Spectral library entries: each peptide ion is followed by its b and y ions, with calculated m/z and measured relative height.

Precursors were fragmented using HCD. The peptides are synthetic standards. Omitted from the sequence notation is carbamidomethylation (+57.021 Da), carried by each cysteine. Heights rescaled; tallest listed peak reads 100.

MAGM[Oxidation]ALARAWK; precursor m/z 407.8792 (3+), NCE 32
147.11[52.69%] y1; 203.08[16.00%] b2; 333.19[11.23%] y2; 372.73[7.50%] y6++; 404.23[5.83%] y3
408.25[30.08%] y7++; 481.77[15.42%] y8++; 510.28[35.72%] y9++; 545.79[25.46%] y10++; 560.33[14.58%] y4
631.37[77.83%] y5; 744.45[69.68%] y6; 815.49[100.00%] y7

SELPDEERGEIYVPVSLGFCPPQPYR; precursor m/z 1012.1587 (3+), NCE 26
175.12[7.78%] y1; 217.08[25.29%] b2; 330.17[10.74%] b3; 330.68[2.38%] y5++; 338.18[2.23%] y2
379.20[26.76%] y6++; 435.24[41.60%] y3; 459.22[5.25%] y7++; 532.75[2.17%] y8++; 571.75[4.41%] b10++
617.81[1.55%] y10++; 628.29[11.13%] b11++; 660.35[10.96%] y5; 709.83[24.35%] b12++; 757.40[100.00%] y6
759.38[58.50%] y13++; 807.89[7.66%] b14++; 808.92[6.11%] y14++; 900.94[3.07%] b16++; 917.43[39.67%] y7
956.43[2.01%] b8; 957.48[1.71%] b17++; 985.99[3.34%] b18++; 1059.52[2.13%] b19++; 1064.50[23.12%] y8
1121.52[69.53%] y9; 1139.54[1.99%] b20++; 1142.50[7.42%] b10; 1234.60[11.44%] y10; 1236.59[4.79%] b22++
1255.58[15.36%] b11; 1304.63[2.03%] y22++; 1321.64[22.58%] y11; 1353.16[2.93%] y23++; 1418.64[15.93%] b12
1517.71[98.19%] b13; 1517.76[98.19%] y13; 1713.83[2.92%] b15

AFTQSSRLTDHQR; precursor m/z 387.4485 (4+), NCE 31
175.12[18.35%] y1; 219.11[9.17%] b2; 220.62[9.03%] y3++; 278.14[0.85%] y4++; 303.18[11.11%] y2
328.66[1.75%] y5++; 367.19[2.59%] y9+++; 385.20[1.44%] y6++; 409.88[1.36%] y10+++; 440.24[53.56%] y3
443.56[2.91%] y11+++; 506.77[10.66%] y8++; 550.28[100.00%] y9++; 555.26[6.19%] y4; 614.31[38.77%] y10++
656.31[10.14%] y5; 664.84[17.59%] y11++; 769.40[3.85%] y6

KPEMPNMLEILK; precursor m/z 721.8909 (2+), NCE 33
147.11[71.14%] y1; 226.15[49.10%] b2; 260.20[71.34%] y2; 349.17[1.77%] b6++; 355.20[15.86%] b3
373.28[25.68%] y3; 414.69[8.96%] b7++; 471.23[12.32%] b8++; 479.28[10.89%] y8++; 486.24[43.92%] b4
502.32[16.64%] y4; 535.75[23.67%] b9++; 544.80[7.68%] y9++; 583.29[3.30%] b5; 592.30[4.75%] b10++
615.41[10.79%] y5; 648.84[3.23%] b11++; 657.84[52.20%] y11++; 697.33[11.70%] b6; 746.45[4.53%] y6
828.37[24.74%] b7; 860.49[6.70%] y7; 941.46[16.15%] b8; 957.54[100.00%] y8; 1070.50[68.90%] b9
1088.58[38.43%] y9; 1183.58[44.02%] b10; 1217.63[31.57%] y10; 1296.67[19.23%] b11; 1314.68[59.86%] y11

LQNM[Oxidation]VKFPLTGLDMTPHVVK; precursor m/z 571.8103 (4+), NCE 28
147.11[22.61%] y1; 173.13[4.20%] y3++; 242.15[47.85%] b2; 246.18[15.80%] y2; 290.18[21.33%] y5++
340.71[4.35%] y6++; 345.25[11.46%] y3; 439.23[4.84%] b7++; 463.74[11.60%] y8++; 469.93[22.07%] y13+++
482.31[6.65%] y4; 487.76[5.99%] b8++; 520.28[5.40%] y9++; 544.30[21.37%] b9++; 548.79[13.60%] y10++
579.36[100.00%] y5; 594.83[6.32%] b10++; 599.32[25.49%] y11++; 602.30[14.89%] b5; 623.34[20.36%] b11++
680.41[37.84%] y6; 681.70[9.72%] y18+++; 704.39[25.10%] y13++; 724.38[33.06%] y19+++; 730.39[16.92%] b6
737.39[41.85%] b13++; 811.45[36.35%] y7; 877.46[16.60%] b7; 926.48[51.61%] y8; 1096.58[4.83%] y10
1197.63[6.16%] y11

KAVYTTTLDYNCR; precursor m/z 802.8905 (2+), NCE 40
175.12[100.00%] y1; 200.14[11.85%] b2; 335.15[9.56%] y2; 449.19[8.94%] y3; 612.26[77.35%] y4
727.28[12.37%] y5; 840.37[10.17%] y6; 941.41[13.56%] y7; 1042.46[20.26%] y8; 1143.51[25.37%] y9
1306.57[15.07%] y10

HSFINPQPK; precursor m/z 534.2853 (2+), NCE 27
147.11[3.56%] y1; 225.10[57.47%] b2; 244.17[100.00%] y2; 300.15[1.18%] b5++; 348.68[7.92%] b6++
372.17[9.74%] b3; 372.22[1.01%] y3; 412.71[1.55%] b7++; 461.23[1.03%] b8++; 465.76[0.51%] y8++
469.28[21.25%] y4; 485.25[11.83%] b4; 583.32[12.61%] y5; 599.29[37.50%] b5; 696.40[14.27%] y6
824.40[45.58%] b7; 843.47[50.39%] y7; 921.46[0.50%] b8; 930.50[60.79%] y8

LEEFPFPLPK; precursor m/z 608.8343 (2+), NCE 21
147.11[10.96%] y1; 243.13[92.72%] b2; 244.17[23.25%] y2; 349.72[9.38%] y6++; 372.18[52.25%] b3
454.30[14.34%] y4; 519.24[33.54%] b4; 698.42[100.00%] y6; 845.49[31.13%] y7; 973.50[9.57%] b8
974.53[61.77%] y8

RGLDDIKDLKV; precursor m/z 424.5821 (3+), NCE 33
118.09[11.96%] y1; 214.13[1.91%] b2; 221.62[0.15%] b4++; 246.18[11.72%] y2; 279.14[0.13%] b5++
301.70[4.11%] y5++; 327.21[6.49%] b3; 358.24[5.09%] y6++; 359.27[6.21%] y3; 399.73[0.40%] b7++
415.75[0.37%] y7++; 442.24[26.66%] b4; 457.24[28.10%] b8++; 474.29[8.34%] y4; 513.78[6.38%] b9++
557.27[100.00%] b5; 577.83[2.21%] b10++; 602.39[12.18%] y5; 670.35[11.63%] b6; 715.47[0.28%] y6
798.45[3.41%] b7; 913.47[10.70%] b8; 1026.56[1.65%] b9

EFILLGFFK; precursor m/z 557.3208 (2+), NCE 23
147.11[4.79%] y1; 277.12[29.30%] b2; 294.18[8.84%] y2; 362.72[4.33%] y6++; 390.20[13.23%] b3
419.27[10.66%] y7++; 441.25[4.77%] y3; 492.80[2.27%] y8++; 498.27[100.00%] y4; 503.29[6.40%] b4
611.36[71.68%] y5; 616.37[2.36%] b5; 724.44[69.97%] y6; 837.52[35.69%] y7; 984.59[1.31%] y8

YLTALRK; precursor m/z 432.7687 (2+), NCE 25
277.15[19.70%] b2; 294.70[7.79%] y5++; 303.21[1.03%] y2; 351.24[8.26%] y6++; 359.72[1.39%] b6++
378.20[2.62%] b3; 416.30[4.23%] y3; 449.24[0.41%] b4; 487.34[12.22%] y4; 588.38[100.00%] y5
701.47[11.89%] y6; 718.42[1.71%] b6

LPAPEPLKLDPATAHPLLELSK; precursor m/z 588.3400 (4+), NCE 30
147.11[11.49%] y1; 211.14[21.80%] b2; 234.14[6.41%] y2; 282.18[12.45%] b3; 347.23[5.35%] y3
400.25[19.47%] y7++; 426.25[7.48%] y12+++; 468.78[6.77%] y8++; 476.27[2.78%] y4; 504.30[2.86%] y9++
508.28[4.27%] b5; 517.96[3.23%] b15+++; 537.81[7.53%] b10++; 550.31[2.31%] b16+++; 554.82[3.40%] y10++
588.00[8.77%] b17+++; 605.33[7.38%] b6; 615.03[27.83%] y17+++; 621.86[2.46%] b12++; 638.87[55.86%] y12++
658.04[5.68%] y18+++; 690.39[100.00%] y19+++; 696.38[11.64%] y13++; 702.44[2.86%] y6; 706.41[2.65%] b20+++
714.07[52.93%] y20+++; 718.41[6.29%] b7; 746.42[50.15%] y21+++; 752.92[13.11%] y14++; 776.43[3.55%] b15++
799.49[35.57%] y7; 816.97[8.06%] y15++; 922.04[16.65%] y17++; 936.55[5.08%] y8; 1035.09[4.88%] y19++

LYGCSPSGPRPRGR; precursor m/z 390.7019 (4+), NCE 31
130.09[15.66%] y3+++; 175.12[10.41%] y1; 232.14[2.37%] y2; 277.15[3.87%] b2; 327.19[18.53%] y9+++
356.20[14.21%] y10+++; 398.24[5.01%] y7++; 409.54[24.49%] y11+++; 428.55[42.07%] y12+++; 441.75[9.96%] y8++
482.91[16.35%] y13+++; 490.28[71.83%] y9++; 533.80[100.00%] y10++; 613.81[24.83%] y11++; 642.32[49.76%] y12++

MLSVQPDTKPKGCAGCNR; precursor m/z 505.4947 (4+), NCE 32
175.12[3.29%] y1; 245.13[7.84%] b2; 332.16[2.10%] b3; 416.87[2.40%] y11+++; 449.19[0.63%] y3
455.21[1.36%] y12+++; 487.56[10.82%] y13+++; 506.21[3.94%] y4; 510.23[17.60%] y9++; 530.25[1.96%] y14+++
559.29[0.80%] b5; 563.27[1.42%] y15+++; 574.28[4.66%] y10++; 577.25[2.36%] y5; 592.28[8.83%] y16+++
624.80[17.63%] y11++; 629.98[4.37%] y17+++; 682.31[6.21%] y12++; 730.84[100.00%] y13++; 737.28[1.03%] y6
794.30[4.49%] y7; 794.87[5.56%] y14++; 844.40[2.03%] y15++; 887.92[2.11%] y16++; 922.40[0.64%] y8
1019.45[17.50%] y9